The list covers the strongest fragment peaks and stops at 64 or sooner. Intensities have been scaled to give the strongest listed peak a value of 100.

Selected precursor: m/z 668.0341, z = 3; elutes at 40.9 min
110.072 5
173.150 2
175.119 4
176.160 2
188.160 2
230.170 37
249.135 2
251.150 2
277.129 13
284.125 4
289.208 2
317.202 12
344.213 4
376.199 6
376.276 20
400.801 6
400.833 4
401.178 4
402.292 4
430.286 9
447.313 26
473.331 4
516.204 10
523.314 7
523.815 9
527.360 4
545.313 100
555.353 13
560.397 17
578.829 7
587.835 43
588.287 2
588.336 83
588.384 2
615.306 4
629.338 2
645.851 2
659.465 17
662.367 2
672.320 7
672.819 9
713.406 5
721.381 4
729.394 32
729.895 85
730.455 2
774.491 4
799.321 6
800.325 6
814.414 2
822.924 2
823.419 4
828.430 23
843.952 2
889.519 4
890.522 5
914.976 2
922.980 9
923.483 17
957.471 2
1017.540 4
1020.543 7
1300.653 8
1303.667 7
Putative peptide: (+229.16)-SLDPADERDDVLAK(+229.16)
Match probability: 0.99
Other possibilities: none
Monoisotopic mass: 2001.0784 Da
Share of listed intensity explained: 55%
Backbone bonds with an ion: 12 of 13
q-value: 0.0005
Taxon: Rattus norvegicus
Observed mass: 2001.080 Da
Residues whose order the peaks leave open: P4-A5
What each peak is:
  230.17 tag ion
  284.13 DPA internal
  289.21 a1
  317.20 b1
  376.28 y1
  401.18 DER internal
  402.29 a2
  430.29 b2
  447.31 y2
  516.20 DERD internal
  523.31 y7^2+
  523.82 y7^2+ 13C
  545.31 b3
  560.40 y3
  578.83 y8-H2O^2+
  587.84 y8^2+
  659.47 y4
  672.32 b10^2+
  672.82 b10^2+ 13C
  713.41 b5
  729.39 y11^2+
  774.49 y5
  828.43 b6
  889.52 y6
  957.47 b7

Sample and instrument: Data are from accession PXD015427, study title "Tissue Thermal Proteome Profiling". Organism(s): Rattus norvegicus. Proteins were digested with trypsin. Fragment spectra were generated by HCD and measured on Q Exactive.